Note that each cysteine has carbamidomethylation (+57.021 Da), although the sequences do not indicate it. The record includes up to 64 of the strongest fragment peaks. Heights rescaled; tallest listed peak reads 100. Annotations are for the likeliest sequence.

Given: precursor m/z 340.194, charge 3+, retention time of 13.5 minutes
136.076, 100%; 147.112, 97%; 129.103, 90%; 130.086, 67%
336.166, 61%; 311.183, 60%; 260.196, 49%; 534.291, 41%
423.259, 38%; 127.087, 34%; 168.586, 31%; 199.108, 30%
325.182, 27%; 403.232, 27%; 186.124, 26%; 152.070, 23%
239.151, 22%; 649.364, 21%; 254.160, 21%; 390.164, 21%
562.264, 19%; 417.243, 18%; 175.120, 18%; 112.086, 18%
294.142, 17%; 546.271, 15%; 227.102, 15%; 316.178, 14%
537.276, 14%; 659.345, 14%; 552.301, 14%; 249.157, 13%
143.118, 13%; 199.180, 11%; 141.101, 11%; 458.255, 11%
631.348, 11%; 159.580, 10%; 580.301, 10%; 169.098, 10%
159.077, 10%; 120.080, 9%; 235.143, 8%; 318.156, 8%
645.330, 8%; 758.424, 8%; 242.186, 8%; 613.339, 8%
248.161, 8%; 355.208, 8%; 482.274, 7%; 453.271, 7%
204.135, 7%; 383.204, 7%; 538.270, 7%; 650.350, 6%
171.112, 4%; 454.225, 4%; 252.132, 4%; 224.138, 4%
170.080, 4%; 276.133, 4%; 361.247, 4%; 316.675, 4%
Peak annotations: 147.112: y1, 260.196: y2, 423.259: y3, 552.301: y4, 325.182: y5++, 403.232: y6++, 129.103: y1-H2O, 130.086: y1-NH3, 242.186: y2-H2O, 534.291: y4-H2O, 631.348: y5-H2O, 316.178: y5-H2O++, 186.124: a2, 199.108: PE-CO internal, 227.102: PE internal, 254.160: RP internal, 383.204: RPE internal, 390.164: PEY internal, 482.274: VRPE internal, 112.086: immonium R-NH3, 136.076: immonium Y
Likeliest peptide: NVRPEYLK - 0.99
Modified residues: none | Formula: C46H75N13O13 | Monoisotopic mass: 1017.5607 Da | Order taken from the database: N1-V2

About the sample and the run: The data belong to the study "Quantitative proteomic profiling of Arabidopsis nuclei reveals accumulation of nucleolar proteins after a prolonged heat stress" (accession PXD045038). Species of origin: Arabidopsis thaliana. Sample details: strain: Col-0; material: seedling nuclei; time: 15-day-old seedlings; medium: MS medium with 1% sucrose; extract: nuclear protein extract. Digestion was done with trypsin. Instrument of acquisition: Q Exactive Plus.